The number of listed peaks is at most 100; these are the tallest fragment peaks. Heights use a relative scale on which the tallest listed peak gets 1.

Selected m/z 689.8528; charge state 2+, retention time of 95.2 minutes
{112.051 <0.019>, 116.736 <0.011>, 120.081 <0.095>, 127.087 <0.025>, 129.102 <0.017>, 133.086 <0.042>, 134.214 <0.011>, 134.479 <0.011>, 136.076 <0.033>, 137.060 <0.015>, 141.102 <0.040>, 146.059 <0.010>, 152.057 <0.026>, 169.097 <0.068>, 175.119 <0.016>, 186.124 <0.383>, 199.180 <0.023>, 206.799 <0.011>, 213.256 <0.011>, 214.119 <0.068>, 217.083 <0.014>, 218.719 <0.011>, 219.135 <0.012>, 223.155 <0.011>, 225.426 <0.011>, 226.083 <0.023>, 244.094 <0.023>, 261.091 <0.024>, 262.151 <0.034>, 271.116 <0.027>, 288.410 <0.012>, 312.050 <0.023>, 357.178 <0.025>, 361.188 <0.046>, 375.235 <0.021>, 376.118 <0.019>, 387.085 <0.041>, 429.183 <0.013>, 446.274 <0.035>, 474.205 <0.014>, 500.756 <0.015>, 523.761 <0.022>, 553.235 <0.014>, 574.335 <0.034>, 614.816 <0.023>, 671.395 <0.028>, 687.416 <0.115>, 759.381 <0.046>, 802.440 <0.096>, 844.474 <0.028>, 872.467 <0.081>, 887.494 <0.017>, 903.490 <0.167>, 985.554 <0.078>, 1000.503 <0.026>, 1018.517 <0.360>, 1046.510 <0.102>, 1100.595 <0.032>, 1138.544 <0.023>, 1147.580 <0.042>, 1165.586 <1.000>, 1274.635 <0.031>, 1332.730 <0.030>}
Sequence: NVFDTDLQALSR 99%
Mods: none | Formula: C59H95N17O21 | Theoretical neutral mass: 1377.6888 Da | Explained intensity: 69% | Taxon: Homo sapiens | Observed mass: 1377.691 Da
Peak assignments: 1165.586 y10+ | 186.124 a2+ | 1018.517 y9+ | 903.490 y8+ | 687.416 y6+ | 802.440 y7+ | 120.081 Imm-F | 214.119 b2+ | 361.188 b3+ | 1147.580 y10-H2O+ | 446.274 y4+ | 262.151 y2+ | 574.335 y5+ | 1000.503 y9-H2O+ | 357.178 int. DLQ | 375.235 y3+ | 175.119 y1+ | 500.756 y9-H2O++ | 217.083 int. DT

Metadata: Sample: Homo sapiens. Experimental condition: material: primary tumor tissue (colon); clinical group: colorectal adenocarcinoma; extract: HLA class I peptides (W6/32 immunoprecipitation). No protease was added before measurement. Acquired on Orbitrap Ascend.